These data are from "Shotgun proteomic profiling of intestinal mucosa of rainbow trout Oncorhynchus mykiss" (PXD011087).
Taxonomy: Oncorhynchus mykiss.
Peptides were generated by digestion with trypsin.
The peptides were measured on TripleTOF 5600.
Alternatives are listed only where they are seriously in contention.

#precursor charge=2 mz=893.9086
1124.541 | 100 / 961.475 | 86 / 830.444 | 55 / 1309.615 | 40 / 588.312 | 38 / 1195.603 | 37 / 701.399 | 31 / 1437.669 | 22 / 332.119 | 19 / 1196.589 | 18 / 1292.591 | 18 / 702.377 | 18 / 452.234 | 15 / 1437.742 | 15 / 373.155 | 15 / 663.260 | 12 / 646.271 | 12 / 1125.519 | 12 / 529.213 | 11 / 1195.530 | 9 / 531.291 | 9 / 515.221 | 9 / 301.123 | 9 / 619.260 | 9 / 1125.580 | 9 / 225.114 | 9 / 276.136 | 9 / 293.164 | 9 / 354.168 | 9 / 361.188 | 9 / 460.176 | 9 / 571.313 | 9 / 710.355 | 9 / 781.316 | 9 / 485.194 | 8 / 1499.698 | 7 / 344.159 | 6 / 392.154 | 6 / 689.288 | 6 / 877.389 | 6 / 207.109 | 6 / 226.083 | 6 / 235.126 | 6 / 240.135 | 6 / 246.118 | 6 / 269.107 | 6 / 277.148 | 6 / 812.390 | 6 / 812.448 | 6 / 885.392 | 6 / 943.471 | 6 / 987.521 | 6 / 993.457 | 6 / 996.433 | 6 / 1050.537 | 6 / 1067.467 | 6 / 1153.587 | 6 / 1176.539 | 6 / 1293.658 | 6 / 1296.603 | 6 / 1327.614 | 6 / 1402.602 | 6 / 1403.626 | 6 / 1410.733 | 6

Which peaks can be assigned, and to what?
- 276.14: internal FQ
- 332.12: b3-H2O
- 344.16: y3-NH3
- 361.19: y3
- 460.18: b4-H2O
- 531.29: y5
- 588.31: y6
- 701.40: y7
- 830.44: y8
- 885.39: precursor-NH3 2+
- 943.47: y9-H2O
- 961.48: y9
- 1124.54: y10
- 1292.59: y12-NH3
- 1309.62: y12
- 1437.67: y13

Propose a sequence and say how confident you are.
DSFQNAYMELGGLGER 99%

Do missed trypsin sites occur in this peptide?
None.

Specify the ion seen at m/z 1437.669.
For m/z 1437.669, the assignment is y13: the last 13 residues (QNAYMELGGLGER), charge 1+.

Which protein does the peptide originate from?
Sodium/potassium-transporting ATPase subunit alpha-1 (GSONMT00000244001, A0A060XBB8), residues 538 to 553 (other genes whose proteins hold it: 4).

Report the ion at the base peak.
That's y10 at m/z 1124.541, in other words the last 10 residues (YMELGGLGER), charge 1+.